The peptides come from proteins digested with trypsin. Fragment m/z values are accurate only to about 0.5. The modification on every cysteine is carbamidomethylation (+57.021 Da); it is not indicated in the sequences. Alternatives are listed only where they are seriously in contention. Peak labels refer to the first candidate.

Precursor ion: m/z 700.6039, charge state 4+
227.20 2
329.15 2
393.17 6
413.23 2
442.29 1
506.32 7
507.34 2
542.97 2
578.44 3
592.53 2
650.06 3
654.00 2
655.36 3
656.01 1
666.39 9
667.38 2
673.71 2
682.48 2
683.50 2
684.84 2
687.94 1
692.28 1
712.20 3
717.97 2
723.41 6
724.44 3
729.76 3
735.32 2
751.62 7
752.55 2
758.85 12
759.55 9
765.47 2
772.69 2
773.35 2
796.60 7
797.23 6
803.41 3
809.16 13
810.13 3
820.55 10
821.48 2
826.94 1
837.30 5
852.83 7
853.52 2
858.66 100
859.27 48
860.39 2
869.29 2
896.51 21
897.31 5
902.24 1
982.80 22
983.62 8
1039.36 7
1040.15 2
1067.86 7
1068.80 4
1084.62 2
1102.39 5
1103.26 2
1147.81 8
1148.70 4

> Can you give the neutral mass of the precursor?
The neutral mass is 2798.386 Da, from (m/z − 1.00728) × 4.

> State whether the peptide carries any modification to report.
Yes. Modification entry: oxidation on M24.

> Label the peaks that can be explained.
393.17 (y3), 506.32 (y4), 507.34 (y4 iso1), 542.97 (b10++), 666.39 (y5), 667.38 (y5 iso1), 723.41 (y6), 724.44 (y6 iso1), 751.62 (y13++), 758.85 (y20+++), 809.16 (y14++), 820.55 (b15++), 858.66 (y15++), 896.51 (y24+++), 982.80 (b18++), 1039.36 (b19++), 1147.81 (b21++)

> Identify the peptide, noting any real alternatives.
ILDAISIDKDVDGFHPLNIGCLAM(ox)R
Estimated confidence: 0.99